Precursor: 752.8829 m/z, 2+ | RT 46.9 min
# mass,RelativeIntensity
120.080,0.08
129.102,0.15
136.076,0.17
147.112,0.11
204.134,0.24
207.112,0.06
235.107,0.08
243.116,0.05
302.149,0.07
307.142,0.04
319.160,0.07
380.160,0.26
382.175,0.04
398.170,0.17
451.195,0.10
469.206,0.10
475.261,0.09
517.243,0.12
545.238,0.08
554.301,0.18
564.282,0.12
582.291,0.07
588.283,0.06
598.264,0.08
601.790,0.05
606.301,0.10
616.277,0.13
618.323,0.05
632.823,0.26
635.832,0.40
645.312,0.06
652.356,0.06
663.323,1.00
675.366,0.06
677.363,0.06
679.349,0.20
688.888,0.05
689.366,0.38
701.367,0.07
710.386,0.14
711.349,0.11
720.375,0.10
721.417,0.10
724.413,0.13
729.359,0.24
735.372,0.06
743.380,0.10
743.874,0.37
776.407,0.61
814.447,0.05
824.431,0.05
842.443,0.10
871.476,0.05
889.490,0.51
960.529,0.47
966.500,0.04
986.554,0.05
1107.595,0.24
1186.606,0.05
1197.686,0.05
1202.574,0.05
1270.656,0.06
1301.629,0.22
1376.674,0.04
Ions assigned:
* 147.112 = y1 +K
* 204.134 = y2 +G
* 319.160 = y3 +D
* 475.261 = y4 +R
* 606.301 = y5 +M
* 663.323 = y6 +G
* 776.407 = y7 +I
* 889.490 = y8 +L
* 960.529 = y9 +A
* 1107.595 = y10 +F
* 554.301 = y10++
* 1270.656 = y11 +Y
* 635.832 = y11++
* 679.349 = y12++ +S
* 235.107 = b2 +FS
* 398.170 = b3 +Y
* 545.238 = b4 +F
* 616.277 = b5 +A
* 729.359 = b6 +L
* 842.443 = b7 +I
* 1186.606 = b10 +GMR
* 1301.629 = b11 +D
* 129.102 = y1-H2O
* 645.312 = y6-H2O
* 871.476 = y8-H2O
* 380.160 = b3-H2O
* 598.264 = b5-H2O
* 711.349 = b6-H2O
* 824.431 = b7-H2O
* 207.112 = a2
* 517.243 = a4
* 588.283 = a5
* 701.367 = a6
* 814.447 = a7
* 743.874 = prec-H2O++
* 382.175 = internal YFA
* 469.206 = internal SYFA
* 120.080 = imm F
* 136.076 = imm Y
Putative peptide: FSYFALIGMRDGK
Assignment confidence: confident, 99%
Elemental formula: C70H105N17O18S
Calculated mass: 1503.7544 Da
Precursor error: -2.1 ppm
Explained intensity: 76%
Bond coverage: 12 of 12
Observed mass: 1503.751 Da

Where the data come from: Recorded for this sample: run type: standard. Fragmentation | HCD. Material: synthetic peptides.